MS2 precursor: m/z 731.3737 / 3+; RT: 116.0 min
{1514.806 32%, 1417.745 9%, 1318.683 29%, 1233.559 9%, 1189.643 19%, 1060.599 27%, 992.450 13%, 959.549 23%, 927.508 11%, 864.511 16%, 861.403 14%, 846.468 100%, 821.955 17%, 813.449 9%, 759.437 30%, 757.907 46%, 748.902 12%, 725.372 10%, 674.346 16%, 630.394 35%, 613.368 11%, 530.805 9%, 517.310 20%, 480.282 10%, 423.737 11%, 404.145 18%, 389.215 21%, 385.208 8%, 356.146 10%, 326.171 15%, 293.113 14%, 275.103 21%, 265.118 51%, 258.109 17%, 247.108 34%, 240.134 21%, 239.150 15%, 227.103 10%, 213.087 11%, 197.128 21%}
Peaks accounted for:
389.215	y3 +VDR
517.310	y4 +K
630.394	y5 +L
759.437	y6 +E
846.468	y7 +S
423.737	y7++
959.549	y8 +L
480.282	y8++
1060.599	y9 +T
530.805	y9++
1189.643	y10 +E
1318.683	y11 +E
1417.745	y12 +V
1514.806	y13 +P
757.907	y13++
821.955	y14++ +K
293.113	b2 +EY
1233.559	b10
613.368	y5-NH3
748.902	y13-H2O++
813.449	y14-NH3++
275.103	b2-H2O
404.145	b3-H2O
265.118	a2
725.372	prec-H2O+++
197.128	internal-PV
258.109	internal-EQ
326.171	internal-PVE
Hits: {"EYEQKPVEETLSELKVDR": 0.99}
Modified residues: none | Molecular formula: C95H154N24O35 | Theoretical neutral mass: 2191.1008 Da | Precursor error: -0.7 ppm | Bonds covered: 13 of 17 | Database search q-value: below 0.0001 | Species: Chlorobaculum tepidum | Neutral mass: 2191.099 Da | Order not fixed by the main ion series: E1-Y2, E3-Q4, V16-R18

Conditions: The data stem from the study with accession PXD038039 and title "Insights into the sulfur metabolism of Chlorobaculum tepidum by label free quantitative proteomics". Sample: Chlorobaculum tepidum TLS. The sample: material: whole cell lysate; time: 40 hours post incubation. The digestion used trypsin. Fragment ions were generated by HCD.